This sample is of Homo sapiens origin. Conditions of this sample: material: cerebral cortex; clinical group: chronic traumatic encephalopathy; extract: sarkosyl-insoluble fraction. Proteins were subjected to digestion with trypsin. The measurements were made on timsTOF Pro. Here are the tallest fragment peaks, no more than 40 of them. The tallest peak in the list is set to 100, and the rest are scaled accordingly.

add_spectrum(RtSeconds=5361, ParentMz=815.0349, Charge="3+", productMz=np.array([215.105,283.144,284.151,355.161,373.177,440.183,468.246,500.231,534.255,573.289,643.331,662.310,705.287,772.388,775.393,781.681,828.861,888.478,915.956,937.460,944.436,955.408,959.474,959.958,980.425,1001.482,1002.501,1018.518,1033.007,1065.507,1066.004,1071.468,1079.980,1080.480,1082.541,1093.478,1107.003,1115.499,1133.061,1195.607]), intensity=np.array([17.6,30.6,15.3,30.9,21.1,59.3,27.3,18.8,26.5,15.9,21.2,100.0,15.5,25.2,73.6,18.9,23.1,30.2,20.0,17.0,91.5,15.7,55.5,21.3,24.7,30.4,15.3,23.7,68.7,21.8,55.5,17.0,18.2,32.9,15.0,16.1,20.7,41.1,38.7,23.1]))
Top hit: DVASLSSQLQDTQELLQEETR plus an iron(III) ion in place of three protons (+52.911 Da), site not determined
ID confidence: 40%
Precursor neutral mass: 2442.083 Da
Peak assignments:
| m/z | ion |
|---|---|
| 534.255 | y4 |
| 662.310 | y5 |
| 775.393 | y6 |
| 888.478 | y7 |
| 215.105 | b2 |
| 373.177 | b4 |
| 573.289 | b6 |
| 355.161 | b4-H2O |
| 468.246 | b5-H2O |